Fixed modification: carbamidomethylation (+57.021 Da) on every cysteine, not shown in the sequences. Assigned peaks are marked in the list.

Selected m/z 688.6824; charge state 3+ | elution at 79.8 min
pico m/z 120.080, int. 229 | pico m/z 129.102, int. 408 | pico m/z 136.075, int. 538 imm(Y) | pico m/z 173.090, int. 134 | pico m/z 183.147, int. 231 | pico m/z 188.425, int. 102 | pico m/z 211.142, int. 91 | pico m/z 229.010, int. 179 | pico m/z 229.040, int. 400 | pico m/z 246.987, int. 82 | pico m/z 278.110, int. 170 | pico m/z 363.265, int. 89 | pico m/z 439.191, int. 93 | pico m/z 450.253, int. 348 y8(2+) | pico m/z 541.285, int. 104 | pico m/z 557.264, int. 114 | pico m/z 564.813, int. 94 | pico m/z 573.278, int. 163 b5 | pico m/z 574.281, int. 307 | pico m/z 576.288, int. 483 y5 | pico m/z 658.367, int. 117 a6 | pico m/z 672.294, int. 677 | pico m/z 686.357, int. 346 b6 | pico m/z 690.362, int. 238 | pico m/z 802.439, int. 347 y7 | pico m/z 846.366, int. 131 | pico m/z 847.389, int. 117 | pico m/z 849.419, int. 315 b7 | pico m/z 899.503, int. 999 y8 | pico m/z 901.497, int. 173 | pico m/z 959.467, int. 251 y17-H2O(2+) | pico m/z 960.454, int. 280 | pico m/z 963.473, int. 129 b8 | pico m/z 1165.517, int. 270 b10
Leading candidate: KTEVDIYNSDPLICRAGL [90%]
Formula: C89H146N24O30S; Calculated mass: 2063.0357 Da; Error: -5.0 ppm; Explained intensity: 49%; Bonds covered: 7 of 17; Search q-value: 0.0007; From protein: Monoglyceride lipase (MGLL, Q99685); Measured neutral mass: 2063.025 Da

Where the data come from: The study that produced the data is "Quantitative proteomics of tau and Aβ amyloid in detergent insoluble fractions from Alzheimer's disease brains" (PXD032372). The specimen is from Homo sapiens. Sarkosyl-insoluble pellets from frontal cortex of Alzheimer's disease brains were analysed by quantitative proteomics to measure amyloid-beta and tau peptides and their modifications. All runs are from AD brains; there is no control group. Sample details: material: frontal cortex; clinical group: Alzheimer's disease. Digestion of the proteins employed Lys-N. Instrument: Orbitrap Eclipse (fragmentation by HCD).